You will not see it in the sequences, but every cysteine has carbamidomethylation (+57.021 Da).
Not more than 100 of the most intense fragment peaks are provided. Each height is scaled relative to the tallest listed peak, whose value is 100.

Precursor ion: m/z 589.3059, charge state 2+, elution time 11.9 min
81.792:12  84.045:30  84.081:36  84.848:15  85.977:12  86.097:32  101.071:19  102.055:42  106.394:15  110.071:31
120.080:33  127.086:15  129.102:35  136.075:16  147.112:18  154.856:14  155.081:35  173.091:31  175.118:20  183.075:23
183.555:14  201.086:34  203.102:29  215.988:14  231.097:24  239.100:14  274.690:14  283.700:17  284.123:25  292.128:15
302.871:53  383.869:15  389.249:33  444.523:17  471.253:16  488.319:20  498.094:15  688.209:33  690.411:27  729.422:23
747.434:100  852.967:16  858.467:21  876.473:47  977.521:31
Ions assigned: 175.118 = y1 +R, 389.249 = y3 +TL, 488.319 = y4 +V, 690.411 = y6 +TT, 747.434 = y7 +G, 876.473 = y8 +E, 977.521 = y9 +T, 201.086 = b2 +EA, 729.422 = y7-H2O, 858.467 = y8-H2O, 183.075 = b2-H2O, 284.123 = b3-H2O, 102.055 = a1, 173.091 = a2, 203.102 = TT internal, 231.097 = TE internal, 84.045 = Imm-E-H2O, 86.097 = Imm-L/I
First choice: EATEGTTVTLR
Certainty: 0.99
Could also be: n/a
Mass error: -1.2 ppm | Intensity explained: 52% | Cleavages seen: 7 of 10 | Protein's organism: Mus musculus | Neutral mass: 1176.597 Da | Order not fixed by the main ion series: E1-A2, T9-L10

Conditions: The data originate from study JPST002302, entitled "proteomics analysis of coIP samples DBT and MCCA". This one is from Mus musculus. Digested with trypsin. Peptides were fragmented with HCD and the spectra were recorded on Q Exactive.